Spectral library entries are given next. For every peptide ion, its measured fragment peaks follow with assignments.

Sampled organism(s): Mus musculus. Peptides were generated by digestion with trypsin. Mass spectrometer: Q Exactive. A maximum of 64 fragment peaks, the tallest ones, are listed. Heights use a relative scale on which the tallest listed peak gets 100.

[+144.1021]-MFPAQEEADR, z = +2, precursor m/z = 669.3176
[102.0550,7.5] immonium E
[110.0710,34.4]
[120.0810,7.3] immonium F
[133.0430,10.3]
[136.0760,65.1]
[145.1080,100.0] intact tag
[145.1140,7.3]
[158.0920,14.5] y1-NH3
[163.1190,14.3]
[175.1190,78.2] y1
[185.0920,9.3]
[220.0720,12.3]
[228.1830,8.0]
[244.1770,19.6]
[246.1570,32.3]
[248.1550,16.4] a1
[250.1180,8.1]
[259.1520,7.7]
[266.6690,28.8]
[274.1530,9.5]
[276.1500,35.1] b1
[278.1130,11.5]
[291.2150,84.9]
[297.1550,14.7] int PAQ
[298.1760,7.4]
[303.1770,17.2]
[311.1760,11.7]
[348.2370,10.8]
[359.2410,17.3]
[361.1830,10.9] y3
[362.2530,14.9]
[378.2460,9.6]
[387.2370,8.7]
[388.1820,8.0]
[388.2700,7.8]
[391.2250,7.3]
[392.2620,34.2]
[400.2300,8.2]
[405.2250,33.5]
[407.2420,9.0]
[416.2260,16.9]
[455.7470,12.9]
[469.7450,13.1]
[470.2470,13.9]
[488.2850,18.2]
[490.2250,11.8] y4
[505.2660,7.5]
[532.3360,12.2]
[555.3270,16.5]
[579.2520,9.5]
[605.2680,10.8]
[618.3600,8.6]
[652.3790,8.3]
[718.3920,8.4]
[722.2810,9.8]
[809.4440,9.5]
[818.3630,9.6] y7
[915.4160,71.5] y8
[932.4130,21.7]
[938.4860,14.9]
[1009.5220,8.3]
[1062.4810,26.2] y9
[1095.4810,7.3]
[1193.5260,52.4]
Match confidence: 99%

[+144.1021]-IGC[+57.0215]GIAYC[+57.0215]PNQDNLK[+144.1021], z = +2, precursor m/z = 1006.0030
[109.2310,6.0]
[126.0550,11.0]
[133.2250,7.9]
[138.0550,21.8]
[142.2290,9.2]
[145.1080,48.2] intact tag
[171.5330,8.4]
[178.2120,28.3]
[212.1040,17.9] int PN
[228.1830,10.8]
[230.1990,13.5] a1
[241.3200,8.5]
[258.1930,27.8] b1
[269.5000,11.5]
[271.9760,9.5]
[291.2140,57.9] y1
[296.6270,10.2]
[368.2070,12.1]
[382.7290,10.4]
[384.2370,20.8]
[404.2990,38.3] y2
[441.2560,20.1]
[447.2520,30.2] a3
[455.1890,14.0] int PNQD
[475.2460,15.1] b3
[488.2470,15.1]
[504.2750,14.2] a4
[518.3420,63.3] y3
[532.2680,100.0] b4
[617.3570,70.0] a5
[630.3670,12.4]
[633.3670,15.9] y4
[645.3500,85.7] b5
[716.3860,58.1] b6
[733.4110,12.3]
[761.4230,11.9] y5
[809.7310,10.7]
[851.4580,13.5] a7
[879.4460,19.3] b7
[972.5210,51.1] y7
[1467.4270,12.0]
[1832.6560,11.2]
Match confidence: 99%

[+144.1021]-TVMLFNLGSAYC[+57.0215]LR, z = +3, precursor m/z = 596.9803
[101.0710,8.5]
[102.0550,32.6]
[110.0710,15.7]
[120.0810,59.2] immonium F
[136.0760,24.5] immonium Y
[145.1080,10.7] intact tag
[145.1140,8.1]
[159.0910,12.4]
[164.9200,8.4]
[175.1190,28.6] y1
[178.1980,8.7]
[183.1490,13.3]
[197.1280,45.9]
[225.1230,33.6]
[226.0820,13.1]
[240.0980,10.8]
[241.0820,57.3]
[243.1080,7.1]
[243.1340,17.2]
[245.0760,6.9]
[258.1080,7.4]
[259.0920,74.2]
[260.1350,7.4]
[278.1750,6.8]
[282.1430,26.8]
[291.2150,23.2]
[297.1190,8.1]
[308.1600,11.1]
[323.1340,7.7]
[326.1710,19.3]
[343.2080,18.8]
[345.2260,7.6] b2
[350.1340,16.4]
[354.1650,62.7]
[395.2260,78.1]
[396.1390,11.8]
[436.1710,8.1]
[448.2720,9.2] a3
[450.2130,9.8]
[476.2660,32.0] b3
[478.2100,39.0]
[480.2080,8.1]
[483.2190,10.8]
[484.2090,60.3]
[492.2940,7.7]
[548.2940,8.8]
[589.3520,31.2] b4
[611.3030,7.8] y4
[625.2740,28.1]
[628.3390,12.9]
[642.3050,9.4]
[703.3370,9.3]
[736.4200,8.0] b5
[750.3930,6.9]
[753.3350,33.4]
[754.3400,46.3]
[769.3680,7.4] y6
[774.4290,10.1]
[826.3860,31.6] y7
[839.3840,7.3]
[840.3900,13.7]
[850.4640,9.4] b6
[867.3790,37.4]
[868.3820,100.0]
Match confidence: 99%

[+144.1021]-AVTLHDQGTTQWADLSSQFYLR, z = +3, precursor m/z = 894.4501
[101.0710,16.2] immonium Q
[110.0710,64.1] immonium H
[120.0810,13.3] immonium F
[126.0550,13.9]
[130.0650,16.4]
[136.0760,30.5] immonium Y
[138.0550,20.6]
[145.1080,23.3] intact tag
[159.0920,60.9] immonium W
[175.1190,77.6] y1
[201.1240,19.0] int VT
[204.0870,14.4]
[216.0980,17.0] int SQ
[216.1460,36.3] b1
[230.1140,11.0] int TQ
[244.0930,11.5] int DQ
[249.1590,10.7]
[253.0930,22.4] int HD
[270.1230,13.9]
[271.1760,10.7] y2-NH3
[288.2020,10.8] y2
[291.2140,34.8]
[305.1390,17.1]
[315.2140,32.2] b2
[333.7060,24.4] b5^2
[372.2360,18.1]
[388.2670,13.3] a3
[391.2190,48.3] b6^2
[398.2510,61.3] b3-H2O
[399.7330,25.7]
[416.2620,62.8] b3
[434.1840,22.5]
[441.2510,13.4]
[451.2670,19.8] y3
[455.2500,29.3] b7^2
[467.2250,10.5] int TLHD
[483.7600,28.6] b8^2
[485.3190,15.1]
[499.2990,11.9]
[501.3520,13.5] a4
[511.3360,46.9] b4-H2O
[525.2780,28.8] b9-H2O^2
[529.3470,61.8] b4
[553.2570,10.9]
[558.2850,12.4]
[566.7980,23.0]
[575.8040,10.2] b10-H2O^2
[581.2510,22.1]
[598.3370,15.5] y4
[638.4110,13.2] a5
[640.3310,11.9] b11-NH3^2
[666.4060,14.5] b5
[709.3110,20.6]
[726.3940,10.3] y5
[731.4040,18.8]
[781.4360,34.9] b6
[813.4280,24.8] y6
[824.3380,100.0]
[900.4580,50.8] y7
[909.5000,11.0] b7
[1013.5400,66.9] y8
[1128.5649,45.3] y9
[1199.6060,54.2] y10
[1385.6840,22.2] y11
Match confidence: 99%

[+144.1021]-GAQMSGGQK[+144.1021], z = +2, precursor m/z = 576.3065
[110.0710,7.7]
[126.0550,9.7]
[138.0550,12.9]
[145.1080,24.9] intact tag
[163.1180,9.7]
[168.0650,3.9]
[174.1350,7.6] a1
[175.1190,8.9]
[186.0760,4.2]
[202.1300,10.5] b1
[204.0870,7.4]
[228.1820,12.6]
[245.1730,7.2] a2
[273.1680,14.9] b2
[290.1940,4.7]
[291.2140,50.7] y1
[355.0680,4.6]
[373.2310,11.8] a3
[378.2470,8.1]
[388.2670,6.4]
[389.3100,3.2]
[392.2620,17.3]
[401.2260,38.7] b3
[417.3060,8.9]
[419.2710,3.3] y2
[475.2990,4.8]
[476.2950,7.4] y3
[488.2940,3.3]
[489.2790,9.5]
[501.3140,5.9]
[503.8120,3.8]
[504.2710,5.6] a4
[506.3050,45.7]
[515.3040,4.2] y4-H2O
[530.3900,4.4]
[532.2660,12.0] b4
[533.3160,18.1] y4
[535.7990,3.9]
[553.8470,8.4]
[566.8570,7.7]
[567.3020,6.4] prec-H2O^2
[567.3530,9.5]
[567.7970,11.0] prec-NH3^2
[619.3000,6.1] b5
[620.3490,29.0] y5
[621.3340,17.8]
[645.4180,35.7]
[716.4080,3.7]
[734.4170,25.2]
[751.3890,21.6] y6
[759.4620,12.9]
[860.5090,5.7]
[861.4120,4.0]
[862.4180,8.6] y7-NH3
[878.5220,13.7]
[879.4400,7.3] y7
[950.4870,7.9] y8
[988.6080,7.6]
[989.4940,3.6]
[989.5990,12.1]
[990.4810,5.6]
[996.4900,8.4]
[1006.6160,100.0]
[1007.5080,39.3]
Match confidence: 99%

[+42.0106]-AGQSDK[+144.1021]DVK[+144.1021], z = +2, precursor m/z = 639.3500
[101.0710,3.6] immonium Q
[129.1020,1.9]
[145.1080,13.1] intact tag
[145.1140,2.1]
[169.0610,2.1]
[171.0770,6.3] b2
[186.0880,17.3] int GQ
[188.1030,9.8]
[228.1830,10.2]
[246.1940,3.3]
[291.2150,60.0] y1
[299.1350,4.3] b3
[301.1990,4.3]
[388.2320,25.1] int DK[+144.1021]
[388.7570,3.8]
[389.2580,51.0] y4^2
[390.2830,100.0] y2
[394.2500,1.8]
[400.2690,1.8]
[446.7720,3.8] y5^2
[459.3060,2.0]
[475.2640,2.4] int SDK[+144.1021]
[487.3010,4.3] y3-H2O
[490.2870,10.7] y6^2
[503.2590,6.2] int DK[+144.1021]D
[505.3110,17.4] y3
[545.3120,2.6] y7-H2O^2
[545.8050,4.9] y7-NH3^2
[554.3170,1.9] y7^2
[565.3090,2.6]
[574.3200,2.2] y8-NH3^2
[582.8280,11.2] y8^2
[590.2910,15.4] int SDK[+144.1021]D
[615.3940,2.1]
[630.3470,5.3] prec-H2O^2
[630.8420,6.8] prec-NH3^2
[633.4060,22.6]
[660.3450,1.7]
[661.3630,1.9]
[689.3600,3.3]
[701.3240,3.5]
[707.3700,1.8]
[718.3510,1.8]
[744.3170,7.2]
[745.3980,5.2] a6
[748.4340,3.8]
[773.3930,10.6] b6
[775.3720,9.9]
[777.5090,9.0] y4
[816.4370,2.1]
[835.4670,5.5]
[870.4090,4.2] b7-H2O
[871.3960,5.3] b7-NH3
[874.4430,1.9]
[888.4190,44.0] b7
[892.5370,4.0] y5
[946.5000,2.6]
[959.4930,3.5] a8
[979.5680,8.9] y6
[987.4890,6.1] b8
[1005.5000,4.3]
[1020.5460,6.1]
[1115.5830,4.1]
[1133.5930,21.7]
Match confidence: 99%